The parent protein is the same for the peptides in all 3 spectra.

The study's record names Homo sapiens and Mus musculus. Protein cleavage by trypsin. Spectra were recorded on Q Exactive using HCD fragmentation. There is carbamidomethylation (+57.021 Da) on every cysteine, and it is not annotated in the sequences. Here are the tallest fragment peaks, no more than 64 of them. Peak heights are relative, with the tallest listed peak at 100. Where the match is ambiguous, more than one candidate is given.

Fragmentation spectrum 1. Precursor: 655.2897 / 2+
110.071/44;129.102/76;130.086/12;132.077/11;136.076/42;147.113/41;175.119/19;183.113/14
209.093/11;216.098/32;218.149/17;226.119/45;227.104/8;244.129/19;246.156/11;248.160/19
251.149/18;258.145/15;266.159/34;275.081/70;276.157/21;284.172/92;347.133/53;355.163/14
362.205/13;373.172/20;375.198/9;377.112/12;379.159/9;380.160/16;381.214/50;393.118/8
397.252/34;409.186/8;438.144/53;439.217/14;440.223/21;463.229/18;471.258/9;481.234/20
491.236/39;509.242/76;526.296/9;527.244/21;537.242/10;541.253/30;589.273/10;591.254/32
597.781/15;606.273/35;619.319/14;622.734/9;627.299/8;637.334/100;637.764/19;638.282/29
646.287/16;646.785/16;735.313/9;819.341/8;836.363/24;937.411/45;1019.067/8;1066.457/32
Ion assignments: y1-H2O at 129.102, y1-NH3 at 130.086, y1 at 147.113, b2-H2O at 226.119, b2-NH3 at 227.104, b2 at 244.129, y2 at 248.160, b3-H2O at 355.163, y3 at 362.205, b3 at 373.172, y10-NH3++ at 589.273, y10++ at 597.781, y5 at 606.273, precursor-H2O++ at 646.287, precursor-NH3++ at 646.785, y6 at 735.313, b7 at 819.341, y7 at 836.363, y8 at 937.411, y9 at 1066.457
Call: DKETTEN[+0.9840]ENTK 98%

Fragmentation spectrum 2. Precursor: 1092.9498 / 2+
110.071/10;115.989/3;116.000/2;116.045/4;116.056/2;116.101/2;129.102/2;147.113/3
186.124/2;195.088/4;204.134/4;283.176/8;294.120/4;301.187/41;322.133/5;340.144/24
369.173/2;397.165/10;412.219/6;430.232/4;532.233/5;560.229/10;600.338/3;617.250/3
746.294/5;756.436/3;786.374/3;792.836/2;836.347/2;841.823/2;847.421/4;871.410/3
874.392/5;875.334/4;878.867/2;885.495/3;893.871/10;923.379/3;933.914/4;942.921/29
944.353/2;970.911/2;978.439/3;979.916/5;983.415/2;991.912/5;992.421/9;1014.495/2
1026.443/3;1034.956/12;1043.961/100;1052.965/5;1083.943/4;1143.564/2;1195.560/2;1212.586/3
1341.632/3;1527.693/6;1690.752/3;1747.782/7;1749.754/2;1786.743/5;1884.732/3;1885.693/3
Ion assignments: immonium H at 110.071, y1-H2O at 129.102, y1 at 147.113, y2-H2O at 186.124, internal-HG at 195.088, y2 at 204.134, y3-H2O at 283.176, y3 at 301.187, b3-H2O at 322.133, b3 at 340.144, a4 at 369.173, b4 at 397.165, y4-H2O at 412.219, y4 at 430.232, a5 at 532.233, b5 at 560.229, y6 at 600.338, b6 at 617.250, b7 at 746.294, y7 at 756.436, y16-H3PO4++ at 874.392, b8 at 875.334, b16-H3PO4++ at 893.871, y16++ at 923.379, y17-H3PO4++ at 942.921, b9-H3PO4 at 944.353, b18-H3PO4++ at 970.911, y18-H3PO4++ at 978.439, y17++ at 991.912, y17++ M+1 at 992.421, precursor-H3PO4++ at 1043.961, precursor-H2O++ at 1083.943, y10 at 1143.564, y11-H3PO4 at 1212.586, y12-H3PO4 at 1341.632, y14-H3PO4 at 1527.693, y15-H3PO4 at 1690.752, y16-H3PO4 at 1747.782, b16-H3PO4 at 1786.743
Call: MAHGYGEES[+79.9663]EEERGLEPGK 99%

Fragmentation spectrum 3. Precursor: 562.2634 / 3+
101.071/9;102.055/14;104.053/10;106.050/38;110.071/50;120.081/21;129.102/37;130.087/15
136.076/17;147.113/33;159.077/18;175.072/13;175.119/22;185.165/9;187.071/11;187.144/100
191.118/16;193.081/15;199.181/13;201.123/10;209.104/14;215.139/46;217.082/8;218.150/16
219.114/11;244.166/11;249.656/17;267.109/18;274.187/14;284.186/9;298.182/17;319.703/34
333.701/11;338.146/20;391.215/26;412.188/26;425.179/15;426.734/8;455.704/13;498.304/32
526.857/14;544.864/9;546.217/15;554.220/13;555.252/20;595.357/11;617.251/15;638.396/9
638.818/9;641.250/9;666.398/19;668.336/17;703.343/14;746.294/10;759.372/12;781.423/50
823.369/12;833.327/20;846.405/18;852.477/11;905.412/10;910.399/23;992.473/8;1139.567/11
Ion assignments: immonium E at 102.055, y1 at 106.050, immonium H at 110.071, y2-H2O at 175.072, y2 at 193.081, a2 at 199.181, b4++ at 249.656, b5++ at 298.182, b6++ at 333.701, internal-EAH at 338.146, b7++ at 391.215, internal-SEAH at 425.179, b8++ at 426.734, b4 at 498.304, y5 at 546.217, b5 at 595.357, y6 at 617.251, a6 at 638.396, b12++ at 638.818, b6 at 666.398, b13++ at 703.343, y7 at 746.294, b7 at 781.423, y8 at 833.327, b11 at 1139.567
Call: LLRDPADASEAHESSS 99%

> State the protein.
Secretogranin-1 (CHGB, P05060, Homo sapiens).

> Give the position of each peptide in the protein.
DKETTENENTK (70-80), LLRDPADASEAHESSS (85-100), MAHGYGEESEEERGLEPGK (397-415).

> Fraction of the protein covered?
The peptides cover 46 of the 677 residues, i.e. 7%.